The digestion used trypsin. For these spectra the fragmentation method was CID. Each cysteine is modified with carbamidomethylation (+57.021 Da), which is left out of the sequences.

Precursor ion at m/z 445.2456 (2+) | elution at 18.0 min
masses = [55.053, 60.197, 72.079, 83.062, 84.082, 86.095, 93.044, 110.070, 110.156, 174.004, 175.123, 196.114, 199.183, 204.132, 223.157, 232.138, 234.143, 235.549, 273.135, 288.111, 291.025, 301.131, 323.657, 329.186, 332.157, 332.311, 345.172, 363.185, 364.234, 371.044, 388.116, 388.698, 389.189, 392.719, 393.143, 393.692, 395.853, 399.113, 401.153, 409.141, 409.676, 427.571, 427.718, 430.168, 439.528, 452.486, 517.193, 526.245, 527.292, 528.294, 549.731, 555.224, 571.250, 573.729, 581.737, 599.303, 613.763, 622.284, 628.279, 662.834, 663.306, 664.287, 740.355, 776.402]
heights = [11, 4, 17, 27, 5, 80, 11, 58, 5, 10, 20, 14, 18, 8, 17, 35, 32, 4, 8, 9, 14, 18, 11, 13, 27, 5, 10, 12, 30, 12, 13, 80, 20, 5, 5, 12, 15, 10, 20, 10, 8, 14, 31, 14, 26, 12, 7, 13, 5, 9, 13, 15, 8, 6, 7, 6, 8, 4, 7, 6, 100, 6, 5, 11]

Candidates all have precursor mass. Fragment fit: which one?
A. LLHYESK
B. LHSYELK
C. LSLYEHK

Choice A, LLHYESK. A count of matched b and y ions gives 8 for A, 2 for B and 2 for C.

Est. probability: 0.90
Explained peaks:
imm. L/I 86.10
imm. H 110.07
a2 199.18
y2 234.14
y5++ 332.16
y3-H2O 345.17
y3 363.19
b3 364.23
y6++ 388.70
HYE internal 430.17
y4 526.25
b4 527.29
y5 663.31